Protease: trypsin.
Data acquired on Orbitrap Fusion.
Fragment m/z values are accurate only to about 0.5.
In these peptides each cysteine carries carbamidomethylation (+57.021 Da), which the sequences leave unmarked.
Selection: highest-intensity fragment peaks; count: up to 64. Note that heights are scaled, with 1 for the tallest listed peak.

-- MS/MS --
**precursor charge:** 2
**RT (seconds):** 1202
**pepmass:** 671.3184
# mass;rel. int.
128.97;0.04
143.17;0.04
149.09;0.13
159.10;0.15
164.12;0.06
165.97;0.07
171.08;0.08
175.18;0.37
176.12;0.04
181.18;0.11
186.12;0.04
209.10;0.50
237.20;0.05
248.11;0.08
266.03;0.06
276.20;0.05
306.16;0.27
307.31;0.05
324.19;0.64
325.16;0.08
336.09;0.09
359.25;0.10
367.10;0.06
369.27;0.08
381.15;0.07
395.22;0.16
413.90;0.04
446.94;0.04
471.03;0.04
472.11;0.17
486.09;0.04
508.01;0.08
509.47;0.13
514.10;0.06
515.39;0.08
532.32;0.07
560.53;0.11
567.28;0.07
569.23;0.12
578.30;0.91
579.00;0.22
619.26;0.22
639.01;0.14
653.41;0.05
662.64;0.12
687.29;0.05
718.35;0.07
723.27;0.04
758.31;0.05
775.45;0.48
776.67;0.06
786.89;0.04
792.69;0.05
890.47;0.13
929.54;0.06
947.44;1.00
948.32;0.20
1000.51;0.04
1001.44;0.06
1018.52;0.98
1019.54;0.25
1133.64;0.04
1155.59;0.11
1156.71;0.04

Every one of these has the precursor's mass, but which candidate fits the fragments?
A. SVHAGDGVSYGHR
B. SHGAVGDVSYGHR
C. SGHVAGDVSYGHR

SVHAGDGVSYGHR, choice A.

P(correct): 0.99
Matched peaks: 947.44 is y9, 1018.52 is y10, 578.30 is y11^2, 324.19 is b3, 775.45 is y7, 175.18 is y1, 306.16 is b3-H2O, 1019.54 is y10 M+1, 619.26 is y5, 948.32 is y9 M+1, 395.22 is b4, 159.10 is a2, 890.47 is y8, 662.64 is parent-H2O^2, 1155.59 is y11, 369.27 is y3, 532.32 is y4, 567.28 is b6, 718.35 is y6, 929.54 is y9-H2O, 1001.44 is y10-NH3, 758.31 is y7-NH3, 1156.71 is y11 M+1, 1000.51 is y10-H2O, 723.27 is b8